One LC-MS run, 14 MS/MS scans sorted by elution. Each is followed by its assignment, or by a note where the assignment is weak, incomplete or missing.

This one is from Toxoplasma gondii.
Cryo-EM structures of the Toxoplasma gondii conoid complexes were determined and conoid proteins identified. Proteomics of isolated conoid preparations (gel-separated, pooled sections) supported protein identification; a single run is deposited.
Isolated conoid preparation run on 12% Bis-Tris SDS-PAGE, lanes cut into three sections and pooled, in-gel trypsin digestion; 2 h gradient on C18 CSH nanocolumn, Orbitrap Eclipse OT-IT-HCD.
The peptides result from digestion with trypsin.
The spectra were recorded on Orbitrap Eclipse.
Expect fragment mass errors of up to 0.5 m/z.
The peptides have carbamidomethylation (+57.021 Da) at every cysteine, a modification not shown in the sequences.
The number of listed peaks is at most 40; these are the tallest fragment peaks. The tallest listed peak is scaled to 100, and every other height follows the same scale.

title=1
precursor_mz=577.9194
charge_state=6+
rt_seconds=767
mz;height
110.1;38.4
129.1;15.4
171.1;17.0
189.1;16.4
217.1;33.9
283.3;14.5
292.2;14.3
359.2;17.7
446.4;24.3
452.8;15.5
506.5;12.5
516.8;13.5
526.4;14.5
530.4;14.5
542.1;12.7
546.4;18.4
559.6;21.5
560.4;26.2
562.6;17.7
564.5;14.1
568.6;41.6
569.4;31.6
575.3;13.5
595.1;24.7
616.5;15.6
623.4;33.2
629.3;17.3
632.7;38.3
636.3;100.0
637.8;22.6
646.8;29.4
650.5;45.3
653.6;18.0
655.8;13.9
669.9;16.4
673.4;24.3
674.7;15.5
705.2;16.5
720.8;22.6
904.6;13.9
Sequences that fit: {"TDAPAKHDEHDSHHGTNNFYHM(ox)PSHHSPSR": "very likely, 90%"}
Residues the ladder does not order: T1-D2, A3-H14, G15-N18, F19-Y20, P23-H26, P28-R30
Assigned peaks:
110.1 H immonium
189.1 a2
217.1 b2
359.2 y3
446.4 y4
452.8 y8++
526.4 y9++
575.3 precursor-H2O^6
595.1 y10++
629.3 y16+++
655.8 b18+++
904.6 y8

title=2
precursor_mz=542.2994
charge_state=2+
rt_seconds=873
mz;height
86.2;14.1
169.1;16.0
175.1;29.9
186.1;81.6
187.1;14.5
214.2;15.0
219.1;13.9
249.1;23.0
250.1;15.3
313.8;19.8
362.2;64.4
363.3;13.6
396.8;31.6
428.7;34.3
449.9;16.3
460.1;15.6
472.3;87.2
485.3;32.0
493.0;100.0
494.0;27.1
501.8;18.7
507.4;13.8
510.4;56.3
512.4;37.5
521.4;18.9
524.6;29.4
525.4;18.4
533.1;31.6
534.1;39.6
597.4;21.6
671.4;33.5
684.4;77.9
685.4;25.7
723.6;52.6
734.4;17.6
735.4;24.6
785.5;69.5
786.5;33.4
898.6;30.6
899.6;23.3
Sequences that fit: {"ANLTSSHVVR": "near certain, 99%"}
Residues the ladder does not order: A1-N2, H7-V9
Assigned peaks:
86.2 L/I immonium
169.1 b2-NH3
175.1 y1
186.1 b2
449.9 y8++
510.4 y4
533.1 precursor-H2O++
597.4 y5
684.4 y6
685.4 y6 isotope
785.5 y7
786.5 y7 isotope
898.6 y8

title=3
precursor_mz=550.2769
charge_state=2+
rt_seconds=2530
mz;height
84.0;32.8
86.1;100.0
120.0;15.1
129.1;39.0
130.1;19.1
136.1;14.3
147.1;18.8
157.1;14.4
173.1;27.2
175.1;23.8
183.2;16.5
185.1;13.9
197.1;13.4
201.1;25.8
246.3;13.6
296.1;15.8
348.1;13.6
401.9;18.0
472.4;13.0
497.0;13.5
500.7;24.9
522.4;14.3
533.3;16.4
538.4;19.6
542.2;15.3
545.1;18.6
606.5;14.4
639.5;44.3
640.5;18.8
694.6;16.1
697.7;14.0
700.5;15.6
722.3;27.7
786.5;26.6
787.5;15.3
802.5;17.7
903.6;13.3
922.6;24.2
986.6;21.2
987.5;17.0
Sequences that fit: {"ISLM(ox)TYEAR": "near certain, 99%"}
Residues the ladder does not order: Y6-E7
Assigned peaks:
136.1 Y immonium
157.1 y1-H2O
173.1 a2
175.1 y1
183.2 b2-H2O
201.1 b2
246.3 y2
296.1 b3-H2O
538.4 y4
639.5 y5
640.5 y5 isotope
786.5 y6
787.5 y6 isotope
986.6 y8
987.5 y8 isotope

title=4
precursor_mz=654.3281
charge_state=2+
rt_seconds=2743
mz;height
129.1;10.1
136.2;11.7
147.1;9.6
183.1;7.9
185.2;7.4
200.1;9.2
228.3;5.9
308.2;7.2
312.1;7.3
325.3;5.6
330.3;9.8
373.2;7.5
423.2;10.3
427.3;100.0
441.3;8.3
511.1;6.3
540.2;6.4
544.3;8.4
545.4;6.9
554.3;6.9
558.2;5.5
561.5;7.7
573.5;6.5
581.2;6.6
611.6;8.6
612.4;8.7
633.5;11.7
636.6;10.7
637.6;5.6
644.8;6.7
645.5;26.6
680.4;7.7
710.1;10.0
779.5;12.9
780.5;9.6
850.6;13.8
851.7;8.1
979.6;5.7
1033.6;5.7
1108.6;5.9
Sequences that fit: {"QAEEAVQEYLK": "near certain, 99%"}
Residues the ladder does not order: Q1-A2, Q7-E8, Y9-L10
Assigned peaks:
129.1 y1-H2O
136.2 Y immonium
147.1 y1
183.1 b2-NH3
200.1 b2
312.1 b3-NH3
423.2 y3
441.3 b4-NH3
511.1 b5-H2O
645.5 precursor-H2O++
680.4 y5
779.5 y6
850.6 y7
851.7 y7 isotope
979.6 y8
1108.6 y9

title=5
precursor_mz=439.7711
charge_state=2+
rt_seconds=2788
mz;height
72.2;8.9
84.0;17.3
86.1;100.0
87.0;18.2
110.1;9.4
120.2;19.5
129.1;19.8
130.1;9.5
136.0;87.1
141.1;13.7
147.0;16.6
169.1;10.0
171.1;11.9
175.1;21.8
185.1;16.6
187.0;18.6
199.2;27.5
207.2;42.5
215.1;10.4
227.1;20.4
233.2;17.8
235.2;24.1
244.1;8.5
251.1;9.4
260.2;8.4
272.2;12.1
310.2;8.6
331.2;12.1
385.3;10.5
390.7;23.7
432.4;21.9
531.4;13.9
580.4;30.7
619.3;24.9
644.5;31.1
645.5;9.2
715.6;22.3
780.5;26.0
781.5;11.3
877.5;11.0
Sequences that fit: {"YALVTALK": "near certain, 99%"}
Residues the ladder does not order: none
Assigned peaks:
72.2 V immonium
86.1 L/I immonium
129.1 y1-H2O
147.0 y1
207.2 a2
235.2 b2
260.2 y2
331.2 y3
432.4 y4
531.4 y5
619.3 b6
644.5 y6
645.5 y6 isotope
715.6 y7

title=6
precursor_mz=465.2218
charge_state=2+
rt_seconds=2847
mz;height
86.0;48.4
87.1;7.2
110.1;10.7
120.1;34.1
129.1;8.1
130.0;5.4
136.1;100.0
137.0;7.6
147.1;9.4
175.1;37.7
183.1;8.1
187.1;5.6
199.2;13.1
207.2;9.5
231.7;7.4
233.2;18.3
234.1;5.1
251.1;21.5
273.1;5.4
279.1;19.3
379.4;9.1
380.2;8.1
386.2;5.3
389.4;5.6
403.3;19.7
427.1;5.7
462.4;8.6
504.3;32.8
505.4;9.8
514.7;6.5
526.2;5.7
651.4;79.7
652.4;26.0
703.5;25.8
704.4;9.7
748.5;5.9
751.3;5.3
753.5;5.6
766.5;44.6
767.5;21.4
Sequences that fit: {"YDFTLDR": "near certain, 99%"}
Residues the ladder does not order: L5-D6
Assigned peaks:
86.0 L/I immonium
120.1 F immonium
175.1 y1
251.1 a2
273.1 y2-NH3
279.1 b2
386.2 y3-NH3
403.3 y3
504.3 y4
505.4 y4 isotope
651.4 y5
652.4 y5 isotope
748.5 y6-H2O
766.5 y6
767.5 y6 isotope

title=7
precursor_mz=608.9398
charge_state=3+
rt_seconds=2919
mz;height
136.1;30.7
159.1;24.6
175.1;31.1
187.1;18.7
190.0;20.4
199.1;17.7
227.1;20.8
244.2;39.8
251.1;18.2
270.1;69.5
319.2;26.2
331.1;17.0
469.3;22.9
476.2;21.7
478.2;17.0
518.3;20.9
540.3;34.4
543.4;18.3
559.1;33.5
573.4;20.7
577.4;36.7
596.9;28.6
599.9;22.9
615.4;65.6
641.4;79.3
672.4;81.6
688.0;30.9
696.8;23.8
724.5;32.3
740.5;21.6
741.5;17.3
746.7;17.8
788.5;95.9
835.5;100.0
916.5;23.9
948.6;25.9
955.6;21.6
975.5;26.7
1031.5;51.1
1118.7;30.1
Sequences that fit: {"LSSYFDQDEADEIHR": "toss-up, 60%"}
Assigned peaks:
136.1 Y immonium
175.1 y1
270.1 b3-H2O
543.4 b9++
688.0 y11++
740.5 y6

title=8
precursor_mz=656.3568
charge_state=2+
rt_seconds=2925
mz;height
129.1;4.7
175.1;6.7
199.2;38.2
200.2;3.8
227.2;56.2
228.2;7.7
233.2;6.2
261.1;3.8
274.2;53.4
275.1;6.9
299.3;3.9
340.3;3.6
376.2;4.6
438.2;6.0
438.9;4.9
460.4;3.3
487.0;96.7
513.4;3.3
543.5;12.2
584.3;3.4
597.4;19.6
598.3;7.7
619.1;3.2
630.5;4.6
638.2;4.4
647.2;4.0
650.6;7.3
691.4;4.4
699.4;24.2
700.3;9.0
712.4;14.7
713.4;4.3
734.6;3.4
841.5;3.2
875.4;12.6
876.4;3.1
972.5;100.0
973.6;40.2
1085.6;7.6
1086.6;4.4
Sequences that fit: {"LLIPYDHADVR": "near certain, 99%"}
Residues the ladder does not order: A8-D9
Assigned peaks:
175.1 y1
199.2 a2
227.2 b2
274.2 y2
299.3 y5++
340.3 b3
438.2 y7++
460.4 y4
487.0 y8++
543.5 y9++
597.4 y5
598.3 y5 isotope
712.4 y6
713.4 y6 isotope
875.4 y7
876.4 y7 isotope
972.5 y8
973.6 y8 isotope
1085.6 y9
1086.6 y9 isotope

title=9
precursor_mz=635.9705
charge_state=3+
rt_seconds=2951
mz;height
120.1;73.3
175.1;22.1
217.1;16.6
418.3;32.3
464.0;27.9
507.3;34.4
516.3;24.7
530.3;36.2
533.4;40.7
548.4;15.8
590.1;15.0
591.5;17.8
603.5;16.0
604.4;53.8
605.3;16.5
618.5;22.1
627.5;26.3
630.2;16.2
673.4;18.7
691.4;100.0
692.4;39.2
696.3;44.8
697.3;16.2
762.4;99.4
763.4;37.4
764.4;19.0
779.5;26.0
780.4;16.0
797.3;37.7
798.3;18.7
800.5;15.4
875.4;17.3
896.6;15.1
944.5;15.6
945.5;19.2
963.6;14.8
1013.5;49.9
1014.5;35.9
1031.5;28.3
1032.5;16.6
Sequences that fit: {"ASHVDDATFSLASADAATR": "near certain, 99%"}
Residues the ladder does not order: A1-A7, F9-S10, A16-T18
Assigned peaks:
120.1 F immonium
175.1 y1
418.3 y4
464.0 b9-H2O++
507.3 b10-H2O++
516.3 b10++ or y5-NH3
533.4 y5
604.4 y6
605.3 y6 isotope
630.2 precursor-H2O+++
673.4 y7-H2O
691.4 y7
692.4 y7 isotope
696.3 b7
697.3 b7 isotope
762.4 y8
763.4 y8 isotope
779.5 b8-H2O
797.3 b8
798.3 b8 isotope
875.4 y9
944.5 b9 or y10-H2O
945.5 y10-NH3
1013.5 b10-H2O
1014.5 b10-H2O isotope
1031.5 b10
1032.5 b10 isotope

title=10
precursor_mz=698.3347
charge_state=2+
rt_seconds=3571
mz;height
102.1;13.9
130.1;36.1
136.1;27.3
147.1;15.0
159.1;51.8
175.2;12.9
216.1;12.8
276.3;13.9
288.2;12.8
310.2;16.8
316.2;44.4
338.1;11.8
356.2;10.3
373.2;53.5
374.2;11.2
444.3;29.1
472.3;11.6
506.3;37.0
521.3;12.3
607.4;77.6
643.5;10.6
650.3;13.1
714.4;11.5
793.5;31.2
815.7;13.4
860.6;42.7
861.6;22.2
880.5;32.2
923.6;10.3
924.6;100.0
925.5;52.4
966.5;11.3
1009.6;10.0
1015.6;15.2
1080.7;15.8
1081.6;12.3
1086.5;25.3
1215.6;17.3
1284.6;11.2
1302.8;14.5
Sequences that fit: {"WEGVPIYM(ox)EAGK": "very likely, 90%"}
Residues the ladder does not order: W1-E2, P5-I6, Y7-G11
Assigned peaks:
136.1 Y immonium
147.1 y1
288.2 a2
316.2 b2
373.2 b3
374.2 b3 isotope
444.3 a4
472.3 b4
714.4 y6
924.6 y8
925.5 y8 isotope
1080.7 y10
1081.6 y10 isotope

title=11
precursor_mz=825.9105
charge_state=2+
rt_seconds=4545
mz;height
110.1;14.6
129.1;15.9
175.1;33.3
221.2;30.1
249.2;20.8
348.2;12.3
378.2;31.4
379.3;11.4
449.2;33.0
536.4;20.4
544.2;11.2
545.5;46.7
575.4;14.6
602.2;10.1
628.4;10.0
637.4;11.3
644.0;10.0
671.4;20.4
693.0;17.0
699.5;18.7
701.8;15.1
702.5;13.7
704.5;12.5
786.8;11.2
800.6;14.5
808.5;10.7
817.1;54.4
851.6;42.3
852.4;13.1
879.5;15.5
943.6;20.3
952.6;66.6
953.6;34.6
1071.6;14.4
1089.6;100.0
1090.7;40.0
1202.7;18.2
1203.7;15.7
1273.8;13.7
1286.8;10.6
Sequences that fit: {"TFEALHTFETALDR": "near certain, 99%"}
Residues the ladder does not order: T1-F2, T10-D13
Assigned peaks:
110.1 H immonium
175.1 y1
221.2 a2
249.2 b2
378.2 b3
379.3 b3 isotope
449.2 b4
536.4 y9-H2O++
544.2 b5-H2O
545.5 y9++
575.4 y5
602.2 y10++
628.4 y11-H2O++
637.4 y11++
671.4 a6
693.0 y12-H2O++
699.5 b6
701.8 y12++
704.5 y6
800.6 b7
817.1 precursor-H2O++
851.6 y7
852.4 y7 isotope
952.6 y8
953.6 y8 isotope
1071.6 y9-H2O
1089.6 y9
1090.7 y9 isotope
1202.7 y10
1203.7 y10 isotope
1273.8 y11

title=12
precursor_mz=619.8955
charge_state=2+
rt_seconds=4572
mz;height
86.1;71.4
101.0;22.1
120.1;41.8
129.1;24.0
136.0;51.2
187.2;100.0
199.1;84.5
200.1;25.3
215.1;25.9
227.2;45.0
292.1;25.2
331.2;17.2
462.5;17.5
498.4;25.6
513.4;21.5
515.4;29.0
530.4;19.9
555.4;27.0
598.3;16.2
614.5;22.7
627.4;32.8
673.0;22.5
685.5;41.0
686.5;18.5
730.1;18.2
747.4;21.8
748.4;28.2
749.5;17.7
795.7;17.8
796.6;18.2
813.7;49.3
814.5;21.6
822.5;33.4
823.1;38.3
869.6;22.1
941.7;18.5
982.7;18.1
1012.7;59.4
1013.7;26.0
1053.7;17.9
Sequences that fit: {"LLAQQAVALLAK": "near certain, 99%"}
Residues the ladder does not order: A8-L9, L10-K12
Assigned peaks:
129.1 y1-H2O
199.1 a2
227.2 b2
331.2 y3
498.4 y5-NH3
515.4 y5
614.5 y6
685.5 y7
686.5 y7 isotope
796.6 y8-NH3
813.7 y8
814.5 y8 isotope
941.7 y9
1012.7 y10
1013.7 y10 isotope

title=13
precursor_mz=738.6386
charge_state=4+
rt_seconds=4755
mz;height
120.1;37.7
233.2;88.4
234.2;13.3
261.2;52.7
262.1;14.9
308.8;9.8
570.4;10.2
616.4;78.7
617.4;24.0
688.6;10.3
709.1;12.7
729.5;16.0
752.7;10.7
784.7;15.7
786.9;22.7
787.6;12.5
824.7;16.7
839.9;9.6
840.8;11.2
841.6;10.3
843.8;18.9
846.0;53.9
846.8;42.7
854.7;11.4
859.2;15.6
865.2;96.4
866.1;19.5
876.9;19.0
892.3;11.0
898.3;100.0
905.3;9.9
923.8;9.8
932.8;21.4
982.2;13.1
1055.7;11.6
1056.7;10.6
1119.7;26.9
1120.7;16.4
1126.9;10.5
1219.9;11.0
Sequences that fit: {"FIVGPGENDLTKLPDHVSGM(ox)VLPSVSAR": "very likely, 90%"}
Residues the ladder does not order: F1-I2, G6-E7, N8-T11, K12-L13, P14-V17, S18-M20, P23-R28
Assigned peaks:
120.1 F immonium
233.2 a2
261.2 b2
308.8 y6++
616.4 y6
617.4 y6 isotope
709.1 b20+++
729.5 y7
784.7 y15++
846.0 y24+++
865.2 y25+++
905.3 y17++
1119.7 y11
1120.7 y11 isotope
1126.9 y21++
1219.9 y23++

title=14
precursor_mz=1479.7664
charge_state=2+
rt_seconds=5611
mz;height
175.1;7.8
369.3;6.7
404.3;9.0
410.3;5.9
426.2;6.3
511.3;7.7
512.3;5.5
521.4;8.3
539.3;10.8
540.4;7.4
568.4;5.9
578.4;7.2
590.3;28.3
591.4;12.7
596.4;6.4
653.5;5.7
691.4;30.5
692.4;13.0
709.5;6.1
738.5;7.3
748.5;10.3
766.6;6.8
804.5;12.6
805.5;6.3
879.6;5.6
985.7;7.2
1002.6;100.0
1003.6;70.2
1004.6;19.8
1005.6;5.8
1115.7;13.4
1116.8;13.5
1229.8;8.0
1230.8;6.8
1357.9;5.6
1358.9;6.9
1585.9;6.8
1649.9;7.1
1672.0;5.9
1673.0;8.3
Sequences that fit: {"GLGPLTGGILGSSLSGSM(ox)QNLPTLTGEQTR": "very likely, 90%"}
Residues the ladder does not order: G1-T6, G11-M18, P22-T23, G26-E27, Q28-T29
Assigned peaks:
175.1 y1
404.3 y3
410.3 a5
511.3 a6
521.4 b6-H2O
539.3 b6
568.4 a7
578.4 b7-H2O
590.3 y5
591.4 y5 isotope
596.4 b7
653.5 b8
691.4 y6
692.4 y6 isotope
738.5 a9
748.5 b9-H2O
766.6 b9
804.5 y7
805.5 y7 isotope
879.6 b10
985.7 y9-NH3
1002.6 y9
1003.6 y9 isotope
1115.7 y10
1229.8 y11
1230.8 y11 isotope
1357.9 y12